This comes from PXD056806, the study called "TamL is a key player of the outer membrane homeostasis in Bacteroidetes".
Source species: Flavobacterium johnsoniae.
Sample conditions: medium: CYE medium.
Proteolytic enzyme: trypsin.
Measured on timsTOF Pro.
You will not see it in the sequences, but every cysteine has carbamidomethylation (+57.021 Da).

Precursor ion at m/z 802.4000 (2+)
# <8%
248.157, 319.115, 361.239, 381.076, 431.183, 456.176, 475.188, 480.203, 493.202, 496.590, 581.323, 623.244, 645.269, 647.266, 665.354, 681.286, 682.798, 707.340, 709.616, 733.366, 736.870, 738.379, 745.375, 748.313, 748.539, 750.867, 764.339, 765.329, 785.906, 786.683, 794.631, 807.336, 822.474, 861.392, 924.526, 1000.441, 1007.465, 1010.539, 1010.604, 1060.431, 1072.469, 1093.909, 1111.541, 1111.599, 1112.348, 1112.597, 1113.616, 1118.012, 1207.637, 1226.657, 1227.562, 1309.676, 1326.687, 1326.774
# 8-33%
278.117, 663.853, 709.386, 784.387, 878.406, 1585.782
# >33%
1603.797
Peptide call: NYTNTSTIQYGLTK
Est. probability: 99%
Also possible: none
Chemical formula: C70H110N18O25
Cleavages seen: 10 of 13
Specificity: one end was not made by the enzyme
Residues whose order the peaks leave open: T3-N4, Y10-G11, T13-K14
Explained peaks:
| m/z | ion |
|---|---|
| 1603.797 | parent |
| 709.386 | y6 |
| 663.853 | y12++ |
| 278.117 | b2 |
| 878.406 | b8-NH3 |
| 681.286 | b6 |
| 822.474 | y7 |
| 248.157 | y2 |
| 361.239 | y3 |
| 736.870 | y13-NH3++ |
| 745.375 | y13++ |
| 475.188 | b4-H2O |
| 493.202 | b4 |
| 581.323 | y5 |
| 1010.539 | y9 |
| 1326.687 | y12 |
| 1309.676 | y12-NH3 |
| 1111.599 | y10 |
| 1207.637 | y11-H2O |